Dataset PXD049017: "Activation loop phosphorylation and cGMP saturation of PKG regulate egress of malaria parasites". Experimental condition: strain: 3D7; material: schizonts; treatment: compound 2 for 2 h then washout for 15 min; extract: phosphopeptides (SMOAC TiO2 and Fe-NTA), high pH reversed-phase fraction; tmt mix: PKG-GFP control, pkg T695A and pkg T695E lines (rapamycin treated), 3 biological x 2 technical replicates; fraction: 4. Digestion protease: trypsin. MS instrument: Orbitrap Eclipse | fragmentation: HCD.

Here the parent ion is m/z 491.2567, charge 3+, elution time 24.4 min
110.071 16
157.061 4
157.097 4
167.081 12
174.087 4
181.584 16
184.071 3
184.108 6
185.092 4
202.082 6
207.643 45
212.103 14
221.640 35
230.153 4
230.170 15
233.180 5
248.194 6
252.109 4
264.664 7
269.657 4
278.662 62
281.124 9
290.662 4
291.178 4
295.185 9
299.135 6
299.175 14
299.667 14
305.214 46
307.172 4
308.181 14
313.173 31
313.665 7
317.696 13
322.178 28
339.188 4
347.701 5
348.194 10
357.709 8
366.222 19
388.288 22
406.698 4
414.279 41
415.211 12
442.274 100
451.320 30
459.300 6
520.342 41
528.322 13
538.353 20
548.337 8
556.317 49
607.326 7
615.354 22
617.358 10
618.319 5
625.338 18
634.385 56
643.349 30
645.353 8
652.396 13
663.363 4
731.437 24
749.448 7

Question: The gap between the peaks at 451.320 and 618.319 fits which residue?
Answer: The spacing comes out at 166.999. That corresponds to serine (S) with phosphorylation, residue mass 166.998.

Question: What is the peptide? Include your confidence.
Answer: [+304.2071]-HNSPNS[+79.9663]K[+304.2071]
Confidence: very strong

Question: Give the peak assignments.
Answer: y1 +K[+304.2071] (451.320) | y2 +S[+79.9663] (618.319) | y4^2 +PN (415.211) | b1 +[+304.2071]-H (442.274) | b1^2 (221.640) | b2 +N (556.317) | b2^2 (278.662) | b3 +S (643.349) | b3^2 (322.178) | y2-98 (520.342) | y3-98 (634.385) | y3-98^2 (317.696) | y4-98 (731.437) | y4-98^2 (366.222) | y4-17^2 (406.698) | b2-18^2 (269.657) | b3-18 (625.338) | b3-18^2 (313.173) | b3-17^2 (313.665) | a1 (414.279) | a2 (528.322) | a3 (615.354) | internal SP-28 (157.097) | internal SP-18 (167.081) | internal NS-28 (174.087) | internal NS-18 (184.071) | internal PN-28 (184.108) | internal SP (185.092) | internal NS (202.082) | internal PN (212.103) | internal NSP-18 (281.124) | internal NSP (299.135) | imm. H (110.071) | intact tag (305.214)

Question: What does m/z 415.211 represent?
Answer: m/z 415.211 is identified as y4^2, representing the last 4 residues (PNSK), charge 2+.